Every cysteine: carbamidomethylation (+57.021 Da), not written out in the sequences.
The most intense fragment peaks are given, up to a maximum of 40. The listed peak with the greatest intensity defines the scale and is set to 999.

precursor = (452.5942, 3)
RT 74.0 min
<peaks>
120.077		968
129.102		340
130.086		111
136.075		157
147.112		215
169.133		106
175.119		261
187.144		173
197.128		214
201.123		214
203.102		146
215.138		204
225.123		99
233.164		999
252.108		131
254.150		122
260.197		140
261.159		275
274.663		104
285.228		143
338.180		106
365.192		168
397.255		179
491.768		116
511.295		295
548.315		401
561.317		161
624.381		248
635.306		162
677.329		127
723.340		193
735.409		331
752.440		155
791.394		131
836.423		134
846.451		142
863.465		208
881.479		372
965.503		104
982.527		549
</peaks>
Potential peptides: {"LFLTEQLNHIK": "very high, 99%"}
Molecular formula: C63H102N16O17; Calculated mass: 1354.7609 Da; Error: -0.1 ppm; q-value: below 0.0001; Measured neutral mass: 1354.761 Da
Fragment ions: 233.164 -> a2 | 982.527 -> y8 | 548.315 -> y9²⁺ | 881.479 -> y7 | 129.102 -> y1-H2O | 735.409 -> y6-NH3 | 511.295 -> y4 | 261.159 -> b2 | 624.381 -> y5 | 147.112 -> y1 | 197.128 -> int(LT-H2O) | 863.465 -> y7-H2O | 215.138 -> int(LT) | 397.255 -> y3 | 187.144 -> int(LT-CO) | 365.192 -> int(LNH) | 752.440 -> y6 | 260.197 -> y2 | 252.108 -> int(NH) | 491.768 -> y8²⁺ | 130.086 -> y1-NH3 | 965.503 -> y8-NH3

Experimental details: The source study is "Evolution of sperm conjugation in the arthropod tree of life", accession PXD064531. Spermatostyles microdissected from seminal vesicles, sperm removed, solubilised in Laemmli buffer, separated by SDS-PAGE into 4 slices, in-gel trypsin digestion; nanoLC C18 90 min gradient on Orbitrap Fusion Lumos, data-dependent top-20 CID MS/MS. Sample conditions: organism: Cuerna striata; material: spermatostyles (pooled from several males); extract: SDS-PAGE gel slice, in-gel tryptic digest; fraction: gel slice 4. Digested with trypsin. These spectra were measured on Orbitrap Fusion Lumos.